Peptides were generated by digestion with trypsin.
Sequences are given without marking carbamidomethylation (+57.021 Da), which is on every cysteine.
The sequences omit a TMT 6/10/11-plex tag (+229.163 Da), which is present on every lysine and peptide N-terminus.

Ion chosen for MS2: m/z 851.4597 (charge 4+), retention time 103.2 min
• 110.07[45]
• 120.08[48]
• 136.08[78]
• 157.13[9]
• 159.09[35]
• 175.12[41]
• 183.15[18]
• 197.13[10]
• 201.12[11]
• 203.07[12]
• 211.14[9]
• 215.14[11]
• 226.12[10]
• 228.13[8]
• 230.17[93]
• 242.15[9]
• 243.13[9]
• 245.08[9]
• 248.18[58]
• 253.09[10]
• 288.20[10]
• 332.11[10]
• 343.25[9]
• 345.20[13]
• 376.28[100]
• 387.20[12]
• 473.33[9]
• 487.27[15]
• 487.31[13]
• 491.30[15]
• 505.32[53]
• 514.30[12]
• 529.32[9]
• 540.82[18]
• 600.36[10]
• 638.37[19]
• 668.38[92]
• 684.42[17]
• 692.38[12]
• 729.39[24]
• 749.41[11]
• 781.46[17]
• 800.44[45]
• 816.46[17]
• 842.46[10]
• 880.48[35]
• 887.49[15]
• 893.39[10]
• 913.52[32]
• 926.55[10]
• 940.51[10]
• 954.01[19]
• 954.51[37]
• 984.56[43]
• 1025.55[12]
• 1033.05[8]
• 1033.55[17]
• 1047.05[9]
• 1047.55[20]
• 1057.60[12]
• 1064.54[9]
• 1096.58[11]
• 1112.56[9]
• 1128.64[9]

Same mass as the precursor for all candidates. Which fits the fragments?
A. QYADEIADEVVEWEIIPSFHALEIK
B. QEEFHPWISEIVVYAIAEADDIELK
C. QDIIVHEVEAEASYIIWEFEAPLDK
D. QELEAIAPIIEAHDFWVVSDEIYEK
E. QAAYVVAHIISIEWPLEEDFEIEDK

Option D. A count of matched b and y ions gives 1 for A, 2 for B, 2 for C, 15 for D and 2 for E.

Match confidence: highly likely
Fragment ions: imm. H 110.07, imm. F 120.08, imm. Y 136.08, imm. W 159.09, int. PI-28 183.15, int. SD 203.07, int. PI 211.14, int. EL-28 215.14, whole tag 230.17, int. EL 243.13, int. DE 245.08, int. HD 253.09, int. SDE 332.11, y1 376.28, b2 487.27, y2-18 487.31, y2 505.32, b3 600.36, y3 668.38, b4 729.39, y4 781.46, b5 800.44, b14(2+) 880.48, b6 913.52, b15(2+) 954.01, b15(2+)+i 954.51, b7 984.56, b16(2+) 1047.05, b16(2+)+i 1047.55, b17(2+) 1096.58, y7 1112.56